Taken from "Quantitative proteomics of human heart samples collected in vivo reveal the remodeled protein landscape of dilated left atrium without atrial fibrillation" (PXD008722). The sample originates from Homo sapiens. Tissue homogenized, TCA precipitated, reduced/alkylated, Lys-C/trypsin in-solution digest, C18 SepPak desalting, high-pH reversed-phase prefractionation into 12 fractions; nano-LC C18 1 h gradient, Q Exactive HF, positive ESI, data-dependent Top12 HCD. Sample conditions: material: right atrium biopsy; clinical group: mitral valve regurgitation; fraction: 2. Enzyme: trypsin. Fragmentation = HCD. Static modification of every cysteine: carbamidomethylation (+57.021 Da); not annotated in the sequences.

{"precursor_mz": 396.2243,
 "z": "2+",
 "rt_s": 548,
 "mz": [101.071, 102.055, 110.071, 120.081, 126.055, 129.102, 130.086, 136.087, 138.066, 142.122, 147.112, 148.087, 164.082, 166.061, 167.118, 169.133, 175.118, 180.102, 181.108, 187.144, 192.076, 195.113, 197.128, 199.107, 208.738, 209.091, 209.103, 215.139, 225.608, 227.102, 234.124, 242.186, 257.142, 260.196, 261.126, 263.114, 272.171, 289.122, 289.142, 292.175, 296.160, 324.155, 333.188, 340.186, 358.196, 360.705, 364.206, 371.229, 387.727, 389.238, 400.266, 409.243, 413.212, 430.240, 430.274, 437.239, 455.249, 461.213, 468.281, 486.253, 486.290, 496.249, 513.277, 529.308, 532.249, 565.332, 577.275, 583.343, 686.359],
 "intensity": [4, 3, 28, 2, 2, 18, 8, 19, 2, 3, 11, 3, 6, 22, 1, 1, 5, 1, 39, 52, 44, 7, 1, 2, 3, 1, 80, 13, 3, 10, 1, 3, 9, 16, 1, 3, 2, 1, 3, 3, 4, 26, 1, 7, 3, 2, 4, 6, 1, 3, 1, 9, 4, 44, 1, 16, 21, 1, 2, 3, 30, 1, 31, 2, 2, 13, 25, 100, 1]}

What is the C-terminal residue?
The residue is lysine (K).

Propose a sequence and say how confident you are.
AHPPELK - confident, 99%

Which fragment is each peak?
- 102.055: immonium E
- 110.071: immonium H
- 129.102: y1-H2O
- 130.086: y1-NH3
- 147.112: y1
- 167.118: int. PP-CO
- 181.108: a2
- 195.113: int. PP
- 199.107: int. PE-CO
- 209.091: int. PE-H2O
- 209.103: b2
- 227.102: int. PE
- 242.186: y2-H2O
- 260.196: y2
- 292.175: y5²⁺
- 324.155: int. PPE
- 340.186: int. PEL
- 360.705: y6²⁺
- 371.229: y3-H2O
- 389.238: y3
- 437.239: int. PPEL
- 461.213: int. HPPE
- 468.281: y4-H2O
- 486.290: y4
- 532.249: b5
- 565.332: y5-H2O
- 583.343: y5